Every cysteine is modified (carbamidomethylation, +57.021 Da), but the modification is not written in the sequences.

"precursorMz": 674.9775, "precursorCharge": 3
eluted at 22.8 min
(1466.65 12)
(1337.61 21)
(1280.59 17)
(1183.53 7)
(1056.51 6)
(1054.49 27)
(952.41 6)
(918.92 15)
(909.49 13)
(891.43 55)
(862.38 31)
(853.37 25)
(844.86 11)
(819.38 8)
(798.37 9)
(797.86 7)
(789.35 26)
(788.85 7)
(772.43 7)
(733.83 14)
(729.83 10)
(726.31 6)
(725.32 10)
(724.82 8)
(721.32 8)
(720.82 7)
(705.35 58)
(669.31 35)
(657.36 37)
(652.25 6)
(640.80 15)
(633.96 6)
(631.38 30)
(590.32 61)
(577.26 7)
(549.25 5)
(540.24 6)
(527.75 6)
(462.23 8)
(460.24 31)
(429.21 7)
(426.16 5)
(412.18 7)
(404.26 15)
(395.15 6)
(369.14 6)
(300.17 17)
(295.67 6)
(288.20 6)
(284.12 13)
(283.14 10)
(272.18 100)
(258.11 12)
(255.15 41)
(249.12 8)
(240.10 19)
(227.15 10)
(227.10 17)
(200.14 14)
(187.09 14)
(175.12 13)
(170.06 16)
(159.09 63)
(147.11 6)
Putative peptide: WIEQEGPEYWDGETRK
Match probability: 99%
Formula: C91H127N23O30 | Calculated monoisotopic mass: 2021.9119 Da | Precursor mass error: -0.6 ppm | Stretches of unproven order: G12-E13, T14-R15
Fragment matches: 147.11 y1, 159.09 imm W, 227.10 PE internal, 240.10 EQ-H2O internal, 258.11 EQ internal, 272.18 a2, 284.12 EGP internal, 295.67 y5^2+, 300.17 b2, 404.26 y3, 412.18 QEGP internal, 429.21 b3, 527.75 y8^2+, 540.24 b4-NH3, 590.32 y5, 640.80 y10^2+, 669.31 y11^2+, 705.35 y6, 724.82 y12-H2O^2+, 725.32 b6-H2O, 726.31 b6-NH3, 733.83 y12^2+, 788.85 y13-H2O^2+, 789.35 y13-NH3^2+, 797.86 y13^2+, 798.37 y13^2+ isotope, 853.37 y14-H2O^2+, 862.38 y14^2+, 891.43 y7, 918.92 y15^2+, 952.41 b8-NH3, 1054.49 y8, 1183.53 y9, 1280.59 y10, 1337.61 y11, 1466.65 y12

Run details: Species sampled: Homo sapiens. Fragmentation = HCD.